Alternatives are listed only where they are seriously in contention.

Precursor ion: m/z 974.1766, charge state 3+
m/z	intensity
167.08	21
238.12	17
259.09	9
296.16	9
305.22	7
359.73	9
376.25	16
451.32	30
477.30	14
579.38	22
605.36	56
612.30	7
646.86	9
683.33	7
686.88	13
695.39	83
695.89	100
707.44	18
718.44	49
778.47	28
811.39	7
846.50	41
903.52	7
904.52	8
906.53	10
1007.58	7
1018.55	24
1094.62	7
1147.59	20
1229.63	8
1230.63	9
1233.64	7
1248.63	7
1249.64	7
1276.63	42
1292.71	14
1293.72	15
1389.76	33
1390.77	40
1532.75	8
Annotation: y1+ = 451.32; y2+ = 579.38; y3+ = 707.44; y4+ = 778.47; y5+ = 906.53; y6+ = 1007.58; y7+ = 1094.62; y9+ = 1292.71; y9++ = 646.86; y10+ = 1389.76; y10++ = 695.39; b1+ = 376.25; b2+ = 477.30; b3+ = 605.36; b4+ = 718.44; b5+ = 846.50; b6+ = 903.52; b7+ = 1018.55; b8+ = 1147.59; b9+ = 1276.63; y10-NH3++ = 686.88; a9+ = 1248.63; int. EE = 259.09; int. PPT = 296.16; int. PPTSTQ = 612.30; cleaved tag = 305.22; y10++ M+1 = 695.89; b6+ M+1 = 904.52; a9+ M+1 = 1249.64; y9+ M+1 = 1293.72; y10+ M+1 = 1390.77
Proposed sequence: [TMTpro]-ATQLQGDEEPSAPPTSTQAQQK[TMTpro], probability 99%
Mods: a TMTpro tag on the N-terminus and a TMTpro tag on K22
Precursor error: +0.3 ppm
Explained intensity: 89%
Bond coverage: 18 of 21
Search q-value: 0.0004
Source protein: Pre-mRNA-splicing factor ATP-dependent RNA helicase DHX16 (DHX16, O60231)
Position in protein: 368-389
Observed mass: 2919.508 Da

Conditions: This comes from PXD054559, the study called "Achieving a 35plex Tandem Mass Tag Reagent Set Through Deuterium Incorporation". Sample origin: Homo sapiens. Sample details: material: cells. Digested with trypsin. Ion dissociation was performed by HCD.